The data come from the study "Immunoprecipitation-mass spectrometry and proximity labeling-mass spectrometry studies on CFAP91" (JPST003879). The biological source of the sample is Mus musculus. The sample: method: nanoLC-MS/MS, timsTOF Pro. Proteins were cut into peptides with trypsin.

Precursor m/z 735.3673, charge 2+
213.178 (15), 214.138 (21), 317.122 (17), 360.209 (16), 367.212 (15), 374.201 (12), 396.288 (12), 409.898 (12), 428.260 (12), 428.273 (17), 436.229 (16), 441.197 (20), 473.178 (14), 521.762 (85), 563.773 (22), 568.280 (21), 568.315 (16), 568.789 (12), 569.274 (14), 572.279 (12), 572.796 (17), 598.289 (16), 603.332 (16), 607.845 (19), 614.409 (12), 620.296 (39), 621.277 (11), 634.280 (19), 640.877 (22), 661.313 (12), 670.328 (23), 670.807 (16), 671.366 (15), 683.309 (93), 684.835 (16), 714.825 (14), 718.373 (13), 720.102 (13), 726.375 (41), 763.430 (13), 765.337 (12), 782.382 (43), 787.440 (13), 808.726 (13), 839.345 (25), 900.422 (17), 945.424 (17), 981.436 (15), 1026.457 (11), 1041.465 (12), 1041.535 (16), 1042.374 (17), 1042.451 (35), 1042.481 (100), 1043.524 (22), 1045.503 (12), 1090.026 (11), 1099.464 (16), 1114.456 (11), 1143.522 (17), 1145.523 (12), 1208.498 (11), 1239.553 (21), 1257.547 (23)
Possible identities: {"LVNTPYVD[+57.0215]NSYK": "15%", "LVNTPYVDNSYK[+57.0215]": "10%", "none of these": "75%"}
The site of the modification is ambiguous.
Peak assignments for the first candidate: 683.309 -> y(5) | 782.382 -> y(6) | 945.424 -> y(7) | 1042.481 -> y(8) | 1143.522 -> y(9) | 572.279 -> y(9)^2+ | 428.260 -> b(4) | 787.440 -> b(7) | 765.337 -> y(6)-NH3 | 1239.553 -> y(10)-H2O | 620.296 -> y(10)-H2O^2+ | 670.328 -> y(11)-NH3^2+ | 726.375 -> precursor-H2O^2+